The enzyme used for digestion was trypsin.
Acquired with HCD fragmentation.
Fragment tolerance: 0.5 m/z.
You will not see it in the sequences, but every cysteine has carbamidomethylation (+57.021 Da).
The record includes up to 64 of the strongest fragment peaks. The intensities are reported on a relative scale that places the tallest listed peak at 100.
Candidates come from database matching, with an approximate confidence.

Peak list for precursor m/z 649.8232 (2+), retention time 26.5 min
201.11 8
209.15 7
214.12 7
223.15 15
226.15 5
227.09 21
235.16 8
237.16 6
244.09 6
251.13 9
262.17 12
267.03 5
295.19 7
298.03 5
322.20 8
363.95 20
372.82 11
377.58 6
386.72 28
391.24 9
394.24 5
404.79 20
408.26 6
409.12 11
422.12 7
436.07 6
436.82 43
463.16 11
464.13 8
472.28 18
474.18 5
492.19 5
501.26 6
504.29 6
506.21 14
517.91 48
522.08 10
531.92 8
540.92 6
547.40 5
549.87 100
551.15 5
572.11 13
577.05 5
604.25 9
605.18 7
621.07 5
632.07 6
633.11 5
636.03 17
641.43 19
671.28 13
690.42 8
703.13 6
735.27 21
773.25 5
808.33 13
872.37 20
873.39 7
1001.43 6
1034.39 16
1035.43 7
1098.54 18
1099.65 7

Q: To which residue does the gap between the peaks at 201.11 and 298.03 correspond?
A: The distance between the peaks is 96.92, which fits the residue mass of proline (P), 97.05.

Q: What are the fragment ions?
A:
- b2, 201.11
- y2-H2O, 244.09
- y2, 262.17
- b3, 298.03
- y3-H2O, 391.24
- y3 or b4-H2O, 409.12
- y7 2+, 436.82
- y8 2+, 501.26
- y4-H2O, 504.29
- y4, 522.08
- y9 2+, 549.87
- y5, 636.03
- y6, 735.27
- y7, 872.37
- y8, 1001.43
- y9, 1098.54
- y9 M+1, 1099.65

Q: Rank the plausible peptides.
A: SLPEHVNLM(+15.99)DK
Confidence in the match: 99%

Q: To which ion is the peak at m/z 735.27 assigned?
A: Assignment for m/z 735.27: y6, i.e. the last 6 residues (VNLMDK), charge 1+.

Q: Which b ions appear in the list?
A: b2 and b3.